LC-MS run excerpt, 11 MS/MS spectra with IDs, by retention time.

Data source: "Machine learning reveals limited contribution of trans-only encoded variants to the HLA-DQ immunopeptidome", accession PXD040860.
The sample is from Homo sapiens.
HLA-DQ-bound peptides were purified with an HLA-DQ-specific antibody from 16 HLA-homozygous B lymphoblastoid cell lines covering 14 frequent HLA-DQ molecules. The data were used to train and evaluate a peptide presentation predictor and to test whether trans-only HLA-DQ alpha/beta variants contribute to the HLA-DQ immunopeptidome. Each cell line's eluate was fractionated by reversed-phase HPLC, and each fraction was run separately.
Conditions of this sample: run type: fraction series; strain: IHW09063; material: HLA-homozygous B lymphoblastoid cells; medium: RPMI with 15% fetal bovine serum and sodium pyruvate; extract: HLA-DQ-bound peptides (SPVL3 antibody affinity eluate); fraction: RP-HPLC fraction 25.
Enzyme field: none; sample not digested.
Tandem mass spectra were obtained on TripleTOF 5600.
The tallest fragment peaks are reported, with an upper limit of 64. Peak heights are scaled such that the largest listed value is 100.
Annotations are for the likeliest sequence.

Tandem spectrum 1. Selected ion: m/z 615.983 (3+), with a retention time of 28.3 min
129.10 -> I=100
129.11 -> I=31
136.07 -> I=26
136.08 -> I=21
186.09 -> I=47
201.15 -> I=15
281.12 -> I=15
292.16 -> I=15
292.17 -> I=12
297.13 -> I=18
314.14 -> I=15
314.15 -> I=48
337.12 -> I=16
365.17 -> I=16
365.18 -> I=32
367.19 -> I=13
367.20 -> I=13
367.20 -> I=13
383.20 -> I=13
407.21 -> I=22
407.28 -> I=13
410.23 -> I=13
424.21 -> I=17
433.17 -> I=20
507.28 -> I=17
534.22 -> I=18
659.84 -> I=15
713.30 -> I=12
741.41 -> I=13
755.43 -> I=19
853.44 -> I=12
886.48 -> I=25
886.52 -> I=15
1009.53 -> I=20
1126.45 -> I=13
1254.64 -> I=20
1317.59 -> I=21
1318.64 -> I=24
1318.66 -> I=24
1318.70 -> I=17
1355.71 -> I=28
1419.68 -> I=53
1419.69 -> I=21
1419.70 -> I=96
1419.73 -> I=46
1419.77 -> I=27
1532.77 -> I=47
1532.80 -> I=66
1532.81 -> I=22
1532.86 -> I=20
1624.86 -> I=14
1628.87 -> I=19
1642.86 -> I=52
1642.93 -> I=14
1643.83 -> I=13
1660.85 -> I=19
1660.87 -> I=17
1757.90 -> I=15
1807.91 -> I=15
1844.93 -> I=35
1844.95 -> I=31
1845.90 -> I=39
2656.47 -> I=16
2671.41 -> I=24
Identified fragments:
  1419.70 y12
  1532.80 y13
  314.15 b3
  186.09 b2
  1355.71 y12-CH4SO
  886.48 y7
  1318.66 y11
  136.08 Y immonium
  433.17 int GLM[Oxidation]D
  1660.85 y14
  297.13 b3-NH3
  659.84 y11(2+)
  367.20 y3
  1643.83 y14-NH3
Possible identities:
1) ANQLTGLM[Oxidation]DMKIFYKG	probable
2) ANQLTGLMDM[Oxidation]KIFYKG	outside chance
Localization is not certain.
Mods: oxidation on M8; Molecular formula: C82H132N20O24S2; Monoisotopic mass: 1844.9165 Da; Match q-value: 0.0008; Protein match: Sortilin-related receptor (SORL1, Q92673); Taxon: Homo sapiens; Order not shown by the fragments: A1-N2, G6-D9, M10-F13, Y14-G16

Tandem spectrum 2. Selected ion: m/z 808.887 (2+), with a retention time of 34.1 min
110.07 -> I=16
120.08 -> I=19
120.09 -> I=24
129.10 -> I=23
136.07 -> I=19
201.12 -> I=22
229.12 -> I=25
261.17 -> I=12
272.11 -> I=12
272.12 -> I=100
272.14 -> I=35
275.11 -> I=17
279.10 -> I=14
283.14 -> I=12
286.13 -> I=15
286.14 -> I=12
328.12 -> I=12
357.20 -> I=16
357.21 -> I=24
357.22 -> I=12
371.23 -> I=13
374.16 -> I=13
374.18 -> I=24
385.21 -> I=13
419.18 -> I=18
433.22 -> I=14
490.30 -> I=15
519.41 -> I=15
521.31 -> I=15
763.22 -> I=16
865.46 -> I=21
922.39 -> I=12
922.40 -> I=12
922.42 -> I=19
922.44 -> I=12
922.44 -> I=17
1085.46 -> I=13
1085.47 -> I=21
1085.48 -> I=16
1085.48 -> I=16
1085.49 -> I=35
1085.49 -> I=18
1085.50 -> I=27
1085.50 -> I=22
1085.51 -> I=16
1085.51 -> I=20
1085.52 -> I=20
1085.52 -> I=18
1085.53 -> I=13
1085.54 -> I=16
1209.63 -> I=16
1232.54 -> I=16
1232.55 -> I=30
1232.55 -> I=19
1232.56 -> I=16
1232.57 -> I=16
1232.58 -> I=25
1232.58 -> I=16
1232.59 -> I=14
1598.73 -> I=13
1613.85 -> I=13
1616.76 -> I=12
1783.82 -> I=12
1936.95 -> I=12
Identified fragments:
  272.12 b3
  357.21 a4
  129.10 a2
  136.07 Y immonium
  120.08 F immonium
  922.42 y8
  1232.55 y10
  1085.48 y9
  371.23 y3-H2O
  385.21 b4
  1616.76 p
  286.14 int GDL
Possible identities:
1) VGDLFYDCVDTEIK	probable
Mods: none; Molecular formula: C72H109N15O25S; Monoisotopic mass: 1615.7440 Da; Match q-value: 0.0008; Protein match: Secernin-1 (SCRN1, Q12765); Taxon: Homo sapiens; Order not shown by the fragments: V1-D3, D7-K14

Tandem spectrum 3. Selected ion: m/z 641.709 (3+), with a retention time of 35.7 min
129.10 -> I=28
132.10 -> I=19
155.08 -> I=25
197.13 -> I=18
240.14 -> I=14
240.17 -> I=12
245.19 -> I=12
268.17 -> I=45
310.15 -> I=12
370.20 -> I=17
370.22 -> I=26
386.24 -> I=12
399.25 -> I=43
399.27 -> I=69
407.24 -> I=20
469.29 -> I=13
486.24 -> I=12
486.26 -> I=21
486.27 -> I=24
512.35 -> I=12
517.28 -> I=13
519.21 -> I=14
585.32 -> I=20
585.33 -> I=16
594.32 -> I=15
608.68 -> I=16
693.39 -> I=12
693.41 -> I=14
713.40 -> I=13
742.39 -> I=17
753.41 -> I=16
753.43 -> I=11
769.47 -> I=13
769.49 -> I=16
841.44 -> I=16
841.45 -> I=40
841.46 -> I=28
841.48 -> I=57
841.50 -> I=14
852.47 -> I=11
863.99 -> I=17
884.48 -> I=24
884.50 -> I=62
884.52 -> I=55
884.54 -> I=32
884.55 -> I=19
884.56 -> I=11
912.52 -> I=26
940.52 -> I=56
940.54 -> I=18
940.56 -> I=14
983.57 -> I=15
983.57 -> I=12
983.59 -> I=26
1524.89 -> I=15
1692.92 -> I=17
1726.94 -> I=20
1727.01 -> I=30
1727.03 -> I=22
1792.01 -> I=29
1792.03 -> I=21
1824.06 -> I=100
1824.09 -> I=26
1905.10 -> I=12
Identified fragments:
  1824.06 y17
  399.27 y4
  884.50 y8
  940.52 b9
  268.17 int LPG
  1727.01 y16
  1792.01 b17
  841.46 b8
  912.52 y17(2+)
  486.26 int DEKL
  132.10 y1
  197.13 b2
  863.99 y16(2+)
  370.20 int PSGK
  608.68 y17(3+)
  1524.89 b14
  469.29 b5
  769.47 y7
  713.40 b7
  386.24 int SGKI
  983.57 y9
  512.35 y5
  245.19 y2
Possible identities:
1) VPSGKIMQVVDEKLPGLL	secure
Mods: none; Molecular formula: C87H151N21O25S; Monoisotopic mass: 1922.0911 Da; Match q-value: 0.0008; Protein match: Acid ceramidase (ASAH1, Q13510); Taxon: Homo sapiens; Order not shown by the fragments: S3-K5, I6-M7, E12-K13, P15-G16

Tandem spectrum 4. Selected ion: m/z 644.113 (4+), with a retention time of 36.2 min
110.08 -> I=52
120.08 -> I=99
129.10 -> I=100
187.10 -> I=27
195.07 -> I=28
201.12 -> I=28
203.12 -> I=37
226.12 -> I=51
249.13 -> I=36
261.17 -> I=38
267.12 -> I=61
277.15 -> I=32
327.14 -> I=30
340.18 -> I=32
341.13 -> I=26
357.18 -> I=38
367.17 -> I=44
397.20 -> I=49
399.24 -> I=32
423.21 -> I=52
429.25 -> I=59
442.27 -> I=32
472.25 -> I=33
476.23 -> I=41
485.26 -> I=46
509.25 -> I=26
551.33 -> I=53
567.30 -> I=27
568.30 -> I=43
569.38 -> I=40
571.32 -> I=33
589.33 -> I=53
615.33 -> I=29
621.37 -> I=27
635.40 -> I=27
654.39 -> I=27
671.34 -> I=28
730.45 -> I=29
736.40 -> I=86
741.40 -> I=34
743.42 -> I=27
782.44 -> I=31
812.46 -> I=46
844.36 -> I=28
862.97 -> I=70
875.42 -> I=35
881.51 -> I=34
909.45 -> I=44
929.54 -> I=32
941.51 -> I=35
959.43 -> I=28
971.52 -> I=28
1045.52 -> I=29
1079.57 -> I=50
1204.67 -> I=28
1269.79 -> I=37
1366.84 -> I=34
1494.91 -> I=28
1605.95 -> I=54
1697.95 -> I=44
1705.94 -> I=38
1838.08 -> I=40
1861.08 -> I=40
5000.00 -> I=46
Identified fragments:
  120.08 F immonium
  736.40 y6
  862.97 b15(2+)
  1605.95 b14-H2O
  589.33 y5
  1079.57 y9
  812.46 b14(2+)
  476.23 y4
  1838.08 b16
  1269.79 b11
  881.51 b8
  1366.84 b12
  571.32 y5-H2O
  472.25 int QETL
  442.27 int LEAK
  782.44 b7
  1204.67 b21-H2O(2+)
  1494.91 b13
  195.07 b2-NH3
  635.40 b11(2+)
Possible identities:
1) PNKSLLEVKLFPQETLFLEAKE	probable
Mods: none; Molecular formula: C120H193N27O35; Monoisotopic mass: 2572.4152 Da; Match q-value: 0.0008; Protein match: FAS-associated factor 1 (FAF1, Q9UNN5); Taxon: Homo sapiens; Order not shown by the fragments: P1-E7, K9-F11, E19-E22

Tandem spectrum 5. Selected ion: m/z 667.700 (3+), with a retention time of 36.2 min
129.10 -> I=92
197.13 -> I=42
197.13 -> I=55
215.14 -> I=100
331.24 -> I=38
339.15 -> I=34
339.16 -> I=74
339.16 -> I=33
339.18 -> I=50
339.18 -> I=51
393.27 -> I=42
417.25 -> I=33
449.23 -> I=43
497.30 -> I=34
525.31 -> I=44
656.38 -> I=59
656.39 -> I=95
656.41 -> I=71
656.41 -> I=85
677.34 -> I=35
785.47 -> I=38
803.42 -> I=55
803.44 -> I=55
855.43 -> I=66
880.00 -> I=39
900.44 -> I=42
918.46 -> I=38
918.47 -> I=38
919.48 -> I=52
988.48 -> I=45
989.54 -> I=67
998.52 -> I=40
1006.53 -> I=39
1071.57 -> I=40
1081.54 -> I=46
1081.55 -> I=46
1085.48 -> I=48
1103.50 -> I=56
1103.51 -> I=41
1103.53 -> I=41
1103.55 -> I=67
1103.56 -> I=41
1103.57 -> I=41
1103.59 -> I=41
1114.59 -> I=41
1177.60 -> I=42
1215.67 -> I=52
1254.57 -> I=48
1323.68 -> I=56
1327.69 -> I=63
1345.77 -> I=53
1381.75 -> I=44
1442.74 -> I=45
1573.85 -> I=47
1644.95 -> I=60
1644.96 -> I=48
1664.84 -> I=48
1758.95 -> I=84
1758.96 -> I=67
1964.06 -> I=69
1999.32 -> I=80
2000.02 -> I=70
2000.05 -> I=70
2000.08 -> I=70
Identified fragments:
  215.14 a2
  656.39 y6
  1758.95 y16
  1327.69 b12-H2O
  1644.95 y15
  803.42 b7
  1345.77 y12
  1573.85 y14
  1442.74 b13
  525.31 int PVEKA
  998.52 b9-H2O
  880.00 y16(2+)
  331.24 y3
  339.16 b3-H2O
Possible identities:
1) ELNADLFRGTLDPVEKAL	probable
Mods: none; Molecular formula: C89H145N23O29; Monoisotopic mass: 2000.0579 Da; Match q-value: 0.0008; Protein match: Heat shock cognate 71 kDa protein (HSPA8, P11142); Taxon: Homo sapiens; Order not shown by the fragments: E1-L2, D5-L6, R8-D12, V14-E15, K16-L18

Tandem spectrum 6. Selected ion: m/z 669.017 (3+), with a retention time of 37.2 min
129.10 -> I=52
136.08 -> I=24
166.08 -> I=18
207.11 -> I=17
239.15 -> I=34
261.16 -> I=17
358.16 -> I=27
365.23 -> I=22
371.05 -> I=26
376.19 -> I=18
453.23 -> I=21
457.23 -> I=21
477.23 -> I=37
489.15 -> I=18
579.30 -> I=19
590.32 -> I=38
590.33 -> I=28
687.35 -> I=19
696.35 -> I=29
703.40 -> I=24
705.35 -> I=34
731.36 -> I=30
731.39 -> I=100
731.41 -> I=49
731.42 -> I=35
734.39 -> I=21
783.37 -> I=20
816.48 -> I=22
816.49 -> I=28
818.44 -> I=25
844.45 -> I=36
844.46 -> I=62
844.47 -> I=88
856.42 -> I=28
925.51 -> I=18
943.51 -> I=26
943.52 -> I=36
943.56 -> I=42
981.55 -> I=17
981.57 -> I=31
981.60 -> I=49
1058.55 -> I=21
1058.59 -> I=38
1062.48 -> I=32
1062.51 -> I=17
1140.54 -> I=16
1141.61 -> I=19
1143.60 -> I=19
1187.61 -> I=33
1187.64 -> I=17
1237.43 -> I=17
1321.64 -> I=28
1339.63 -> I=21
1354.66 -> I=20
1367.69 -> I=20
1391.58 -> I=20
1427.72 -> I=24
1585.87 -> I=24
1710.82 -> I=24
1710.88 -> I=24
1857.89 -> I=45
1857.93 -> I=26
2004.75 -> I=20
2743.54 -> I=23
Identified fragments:
  731.39 b6
  844.46 b7
  590.32 y5
  477.23 y4
  943.52 b8
  705.35 y6
  1187.61 b10
  1062.48 y9
  358.16 y3-H2O
  818.44 y7
  703.40 a6
  816.48 a7
  1058.55 b9
  457.23 int ELVD
  687.35 y6-H2O
  1143.60 y10-H2O
  925.51 b8-H2O
  376.19 y3
  261.16 y2
Possible identities:
1) NIRFAELVDELDLTDKN	secure
Mods: none; Molecular formula: C87H141N23O31; Monoisotopic mass: 2004.0164 Da; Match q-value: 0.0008; Protein match: Disheveled-associated activator of morphogenesis 2 (DAAM2, Q86T65); Taxon: Homo sapiens; Order not shown by the fragments: N1-E6, K16-N17

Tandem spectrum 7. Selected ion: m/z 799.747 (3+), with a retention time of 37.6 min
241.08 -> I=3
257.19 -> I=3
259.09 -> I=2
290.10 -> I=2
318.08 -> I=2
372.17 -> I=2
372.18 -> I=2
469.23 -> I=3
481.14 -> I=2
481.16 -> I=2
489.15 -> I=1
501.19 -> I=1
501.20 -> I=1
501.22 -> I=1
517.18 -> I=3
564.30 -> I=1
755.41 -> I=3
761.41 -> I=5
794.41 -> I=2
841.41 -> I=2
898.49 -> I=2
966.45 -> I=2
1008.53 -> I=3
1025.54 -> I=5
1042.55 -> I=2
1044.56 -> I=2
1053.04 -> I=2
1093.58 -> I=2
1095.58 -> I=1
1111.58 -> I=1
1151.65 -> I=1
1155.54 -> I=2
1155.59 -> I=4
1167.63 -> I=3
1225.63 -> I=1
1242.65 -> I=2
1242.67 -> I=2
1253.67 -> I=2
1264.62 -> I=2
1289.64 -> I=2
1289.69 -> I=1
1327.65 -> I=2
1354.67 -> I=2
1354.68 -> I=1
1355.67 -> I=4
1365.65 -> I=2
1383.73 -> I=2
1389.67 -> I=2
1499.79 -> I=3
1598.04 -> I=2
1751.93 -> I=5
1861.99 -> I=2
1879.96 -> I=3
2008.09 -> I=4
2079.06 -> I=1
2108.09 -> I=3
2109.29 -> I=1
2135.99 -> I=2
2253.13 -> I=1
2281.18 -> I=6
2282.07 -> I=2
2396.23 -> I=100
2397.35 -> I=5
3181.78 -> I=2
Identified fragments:
  1025.54 y8-NH3
  1751.93 y14-NH3
  2008.09 y16-H2O
  1355.67 b11
  241.08 b2-H2O
  1008.53 b8-H2O
  1879.96 y15-NH3
  1499.79 y12
  2108.09 b17
  898.49 b7
  1155.54 b9
  259.09 b2
  1354.67 y11-NH3
  1327.65 a11
  1242.65 y10
  1042.55 y8
  372.18 b3
  501.22 b4
  1225.63 y10-NH3
Possible identities:
1) [Acetyl]-SELEQLRQEAEQLRNQIRD	probable
Mods: acetylation on the N-terminus; Molecular formula: C98H165N33O37; Monoisotopic mass: 2396.2044 Da; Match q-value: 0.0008; Protein match: Guanine nucleotide-binding protein G(I)/G(S)/G(T) subunit beta-2 (GNB2, P62879); Taxon: Homo sapiens; Order not shown by the fragments: S1-E2, Q5-R7, Q8-E9, A10-E11, Q12-I17, R18-D19

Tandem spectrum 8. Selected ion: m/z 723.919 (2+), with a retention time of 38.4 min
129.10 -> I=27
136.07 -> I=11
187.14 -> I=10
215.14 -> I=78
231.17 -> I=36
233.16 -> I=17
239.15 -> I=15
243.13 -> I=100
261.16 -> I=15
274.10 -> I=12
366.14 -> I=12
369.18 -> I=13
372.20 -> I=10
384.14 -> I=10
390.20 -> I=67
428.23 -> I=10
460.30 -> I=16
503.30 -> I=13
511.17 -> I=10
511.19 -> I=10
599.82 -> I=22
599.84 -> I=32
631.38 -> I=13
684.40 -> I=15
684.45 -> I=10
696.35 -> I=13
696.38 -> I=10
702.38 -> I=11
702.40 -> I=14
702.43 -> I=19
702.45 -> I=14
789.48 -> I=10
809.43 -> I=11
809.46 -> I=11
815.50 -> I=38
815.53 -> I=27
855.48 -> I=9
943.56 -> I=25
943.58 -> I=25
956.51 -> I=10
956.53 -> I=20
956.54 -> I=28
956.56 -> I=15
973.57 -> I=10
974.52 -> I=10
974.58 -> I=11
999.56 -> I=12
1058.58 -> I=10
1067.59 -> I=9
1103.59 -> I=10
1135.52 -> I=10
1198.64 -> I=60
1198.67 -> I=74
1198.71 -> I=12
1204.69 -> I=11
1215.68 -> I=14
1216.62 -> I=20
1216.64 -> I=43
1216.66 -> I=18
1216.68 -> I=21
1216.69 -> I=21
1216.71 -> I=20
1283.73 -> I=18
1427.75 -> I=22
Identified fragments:
  243.13 b2
  215.14 a2
  390.20 b3
  1198.64 b11-H2O
  815.50 b7
  231.17 y2
  943.56 b8
  599.82 b11-H2O(2+)
  702.43 b6
  1216.66 b11
  233.16 int FL-CO
  460.30 int FLKA
  684.40 b6-H2O
  261.16 int FL
  503.30 b4
  631.38 b5
  274.10 int DGT
  1204.69 y11
  1058.58 b9
  372.20 b3-H2O
Possible identities:
1) IEFLKAIQDGTIV	secure
Mods: none; Molecular formula: C67H111N15O20; Monoisotopic mass: 1445.8130 Da; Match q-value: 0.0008; Protein match: Protein FAM3C (FAM3C, Q92520); Taxon: Homo sapiens; Order not shown by the fragments: I1-E2, G10-T11, I12-V13

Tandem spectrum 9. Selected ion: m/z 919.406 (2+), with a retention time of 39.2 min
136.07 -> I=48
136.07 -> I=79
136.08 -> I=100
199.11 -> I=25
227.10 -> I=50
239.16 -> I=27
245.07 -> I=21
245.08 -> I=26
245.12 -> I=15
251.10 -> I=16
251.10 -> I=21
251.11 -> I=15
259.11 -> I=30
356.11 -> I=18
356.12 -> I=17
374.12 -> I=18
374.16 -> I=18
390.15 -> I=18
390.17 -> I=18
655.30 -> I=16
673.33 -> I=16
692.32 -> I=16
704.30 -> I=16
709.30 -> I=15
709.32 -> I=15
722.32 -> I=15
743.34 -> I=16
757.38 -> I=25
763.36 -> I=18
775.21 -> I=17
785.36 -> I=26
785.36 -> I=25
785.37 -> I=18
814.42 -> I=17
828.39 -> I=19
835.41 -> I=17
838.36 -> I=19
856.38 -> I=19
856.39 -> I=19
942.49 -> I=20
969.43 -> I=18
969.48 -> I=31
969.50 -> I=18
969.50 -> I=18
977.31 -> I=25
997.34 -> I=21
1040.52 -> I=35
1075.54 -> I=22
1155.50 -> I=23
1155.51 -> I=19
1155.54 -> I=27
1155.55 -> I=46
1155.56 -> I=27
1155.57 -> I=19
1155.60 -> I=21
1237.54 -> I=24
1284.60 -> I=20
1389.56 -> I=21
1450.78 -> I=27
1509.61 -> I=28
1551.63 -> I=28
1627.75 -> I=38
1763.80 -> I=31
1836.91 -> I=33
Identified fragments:
  136.07 Y immonium
  1040.52 b9
  969.48 b8
  1155.54 b10
  785.36 b6
  1284.60 b11
  856.39 b7
  828.39 a7
  838.36 b7-H2O
  374.16 b3
  245.12 b2
Possible identities:
1) FPEYTFAIADEEDYAG	secure
Mods: none; Molecular formula: C85H112N16O30; Monoisotopic mass: 1836.7730 Da; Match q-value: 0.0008; Protein match: Protein disulfide-isomerase A4 (PDIA4, P13667); Taxon: Homo sapiens; Order not shown by the fragments: F1-P2, Y4-F6, E12-G16

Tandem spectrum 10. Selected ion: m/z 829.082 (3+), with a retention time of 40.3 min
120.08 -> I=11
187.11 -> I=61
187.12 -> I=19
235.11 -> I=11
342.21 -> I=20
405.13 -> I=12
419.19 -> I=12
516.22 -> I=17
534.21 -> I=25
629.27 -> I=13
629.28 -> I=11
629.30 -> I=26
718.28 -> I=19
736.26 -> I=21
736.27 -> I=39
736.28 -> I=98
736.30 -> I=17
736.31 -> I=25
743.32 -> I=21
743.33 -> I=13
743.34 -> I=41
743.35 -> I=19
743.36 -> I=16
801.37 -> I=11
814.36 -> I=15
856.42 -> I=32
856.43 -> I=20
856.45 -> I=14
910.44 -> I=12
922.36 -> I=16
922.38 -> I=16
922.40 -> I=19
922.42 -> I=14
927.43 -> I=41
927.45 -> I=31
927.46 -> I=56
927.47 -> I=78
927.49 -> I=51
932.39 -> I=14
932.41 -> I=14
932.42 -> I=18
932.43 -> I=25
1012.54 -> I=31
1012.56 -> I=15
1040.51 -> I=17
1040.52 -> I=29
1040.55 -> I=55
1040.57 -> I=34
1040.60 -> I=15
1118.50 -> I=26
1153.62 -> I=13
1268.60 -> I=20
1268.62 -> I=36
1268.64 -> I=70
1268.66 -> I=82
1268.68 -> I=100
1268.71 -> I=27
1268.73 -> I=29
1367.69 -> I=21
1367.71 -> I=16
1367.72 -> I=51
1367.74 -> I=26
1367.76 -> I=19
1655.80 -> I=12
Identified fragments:
  1268.64 b11
  187.11 y2
  927.46 b8
  1040.55 b9
  1367.72 b12
  856.42 b7
  1012.54 a9
  1040.52 b19-NH3(2+)
  1118.50 y11
  629.30 b5
  342.21 int IID
  922.38 y9
  743.33 b6
  1153.62 b10
  419.19 int PSFS
  910.44 b8-NH3
  405.13 int SDSD
Possible identities:
1) IREDDNIAIIDVPVPSFSDSDPA	probable
Mods: none; Molecular formula: C108H169N27O40; Monoisotopic mass: 2484.2020 Da; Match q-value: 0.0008; Protein match: Integral membrane protein 2A (ITM2A, O43736); Taxon: Homo sapiens; Order not shown by the fragments: I1-D5, P13-V14, P15-D21, P22-A23

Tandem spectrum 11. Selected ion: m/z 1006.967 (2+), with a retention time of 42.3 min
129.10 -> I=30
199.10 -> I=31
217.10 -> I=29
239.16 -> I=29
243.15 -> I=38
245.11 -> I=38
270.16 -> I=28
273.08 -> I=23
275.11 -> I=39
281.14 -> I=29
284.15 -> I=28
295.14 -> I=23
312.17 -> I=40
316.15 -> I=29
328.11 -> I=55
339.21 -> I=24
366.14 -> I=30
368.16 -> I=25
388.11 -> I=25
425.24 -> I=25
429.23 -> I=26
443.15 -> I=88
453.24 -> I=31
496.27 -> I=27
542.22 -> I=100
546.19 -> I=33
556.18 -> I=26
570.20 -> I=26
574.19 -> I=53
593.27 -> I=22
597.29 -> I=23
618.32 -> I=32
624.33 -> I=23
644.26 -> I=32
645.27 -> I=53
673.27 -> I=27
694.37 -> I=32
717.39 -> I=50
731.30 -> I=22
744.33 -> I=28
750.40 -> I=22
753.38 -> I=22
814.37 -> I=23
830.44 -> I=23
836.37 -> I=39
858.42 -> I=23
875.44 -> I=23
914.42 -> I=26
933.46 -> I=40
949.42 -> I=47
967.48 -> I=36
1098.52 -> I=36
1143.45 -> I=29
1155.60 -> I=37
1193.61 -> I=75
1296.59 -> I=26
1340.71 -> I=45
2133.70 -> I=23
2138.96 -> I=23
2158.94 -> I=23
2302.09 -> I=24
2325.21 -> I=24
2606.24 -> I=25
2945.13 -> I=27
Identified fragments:
  542.22 int PDDDV
  443.15 int PDDD
  1193.61 y11
  328.11 int PDD
  574.19 b5
  717.39 y7
  1340.71 y12
  933.46 y9
  546.19 a5
  618.32 y6
  316.15 int TDV
  673.27 b6
  556.18 b5-H2O
  1296.59 b11
  753.38 b13-H2O(2+)
Possible identities:
1) MPDDDVFFITDVKIDDAG	probable
Mods: none; Molecular formula: C89H133N19O32S; Monoisotopic mass: 2011.9085 Da; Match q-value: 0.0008; Protein match: Leucine-rich repeats and immunoglobulin-like domains protein 1 (LRIG1, Q96JA1); Taxon: Homo sapiens; Order not shown by the fragments: M1-D5, F8-I9, T10-D11, K13-G18